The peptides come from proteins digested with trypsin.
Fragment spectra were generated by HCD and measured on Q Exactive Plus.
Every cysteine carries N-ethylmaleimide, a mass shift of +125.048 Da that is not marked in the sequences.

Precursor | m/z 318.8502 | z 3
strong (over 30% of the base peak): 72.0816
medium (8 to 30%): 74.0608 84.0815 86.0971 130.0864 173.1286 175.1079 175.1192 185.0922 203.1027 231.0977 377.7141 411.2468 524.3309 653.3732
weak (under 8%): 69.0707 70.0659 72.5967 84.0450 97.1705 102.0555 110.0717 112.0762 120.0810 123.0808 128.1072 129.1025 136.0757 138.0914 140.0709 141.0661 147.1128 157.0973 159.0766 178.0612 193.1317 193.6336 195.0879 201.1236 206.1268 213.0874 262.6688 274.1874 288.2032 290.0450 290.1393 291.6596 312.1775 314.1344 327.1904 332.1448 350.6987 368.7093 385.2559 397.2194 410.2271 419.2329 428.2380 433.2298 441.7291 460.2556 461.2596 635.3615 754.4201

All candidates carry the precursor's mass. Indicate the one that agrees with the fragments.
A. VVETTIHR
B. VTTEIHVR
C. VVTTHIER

Answer: B (VTTEIHVR). Matched b and y ions per candidate: 3 for A, 12 for B and 2 for C.

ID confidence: 0.99
Interpreted peaks: y1+ (175.1192), y2+ (274.1874), y3+ (411.2468), y3++ (206.1268), y4+ (524.3309), y4++ (262.6688), y5+ (653.3732), y5++ (327.1904), y6+ (754.4201), y6++ (377.7141), y7++ (428.2380), b2+ (201.1236), y5-H2O+ (635.3615), y6-H2O++ (368.7093), y7-H2O++ (419.2329), a2+ (173.1286), internal TT-CO (175.1079), internal TT-H2O (185.0922), internal TT (203.1027), internal TE-H2O (213.0874), internal TE (231.0977), internal TTE-H2O (314.1344), internal TTE (332.1448), imm. V (72.0816), imm. T (74.0608), imm. E-H2O (84.0450), imm. L/I (86.0971), imm. E (102.0555), imm. H (110.0717)